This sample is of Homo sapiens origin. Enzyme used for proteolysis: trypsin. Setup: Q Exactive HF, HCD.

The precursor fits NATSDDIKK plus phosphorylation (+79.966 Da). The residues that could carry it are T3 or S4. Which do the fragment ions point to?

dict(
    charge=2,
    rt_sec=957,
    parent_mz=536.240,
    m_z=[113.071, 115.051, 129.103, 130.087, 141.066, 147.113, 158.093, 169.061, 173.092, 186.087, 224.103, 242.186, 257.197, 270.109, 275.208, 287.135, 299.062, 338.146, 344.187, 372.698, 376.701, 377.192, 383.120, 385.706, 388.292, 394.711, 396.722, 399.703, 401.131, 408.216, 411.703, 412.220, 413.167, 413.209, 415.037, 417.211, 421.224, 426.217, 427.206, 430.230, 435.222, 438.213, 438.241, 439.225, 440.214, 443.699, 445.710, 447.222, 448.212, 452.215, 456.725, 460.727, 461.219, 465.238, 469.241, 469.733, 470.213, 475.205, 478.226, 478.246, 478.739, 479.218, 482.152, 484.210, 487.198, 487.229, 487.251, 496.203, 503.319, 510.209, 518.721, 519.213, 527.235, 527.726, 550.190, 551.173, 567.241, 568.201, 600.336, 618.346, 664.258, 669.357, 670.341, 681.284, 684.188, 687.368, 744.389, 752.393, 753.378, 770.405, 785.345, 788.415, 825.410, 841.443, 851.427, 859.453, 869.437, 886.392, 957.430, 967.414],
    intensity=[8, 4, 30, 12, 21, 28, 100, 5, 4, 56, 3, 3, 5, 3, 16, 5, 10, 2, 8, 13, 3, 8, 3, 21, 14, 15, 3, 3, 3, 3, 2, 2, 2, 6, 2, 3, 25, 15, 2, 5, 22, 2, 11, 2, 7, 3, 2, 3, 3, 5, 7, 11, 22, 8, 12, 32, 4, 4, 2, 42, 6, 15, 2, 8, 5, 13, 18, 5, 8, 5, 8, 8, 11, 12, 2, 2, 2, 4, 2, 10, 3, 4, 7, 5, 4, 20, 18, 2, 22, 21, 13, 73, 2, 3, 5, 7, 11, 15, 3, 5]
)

The peptide is NATS[+79.9663]DDIKK, with the modification on S4. b3+ at 287.135 and y6+ at 785.345: consistent with S4, not with T3.

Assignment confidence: 0.99
Peaks accounted for: y1+ 147.11 | y2+ 275.21 | y3+ 388.29 | y4+ 503.32 | y5+ 618.35 | y6+ 785.35 | y7+ 886.39 | y7++ 443.70 | y8+ 957.43 | y8++ 479.22 | b2+ 186.09 | b3+ 287.14 | b6+ 684.19 | y1-H2O+ 129.10 | y1-NH3+ 130.09 | y2-H2O+ 257.20 | y5-H2O+ 600.34 | y6-H3PO4+ 687.37 | y6-H3PO4++ 344.19 | y7-H3PO4+ 788.42 | y7-H3PO4++ 394.71 | y8-H3PO4+ 859.45 | y8-H3PO4++ 430.23 | y8-H2O++ 470.21 | b2-NH3+ 169.06 | b3-NH3+ 270.11 | a2+ 158.09 | p-H3PO4++ 487.25 | p-H2O++ 527.24 | p-NH3++ 527.73 | int(AT) 173.09 | int(IK) 242.19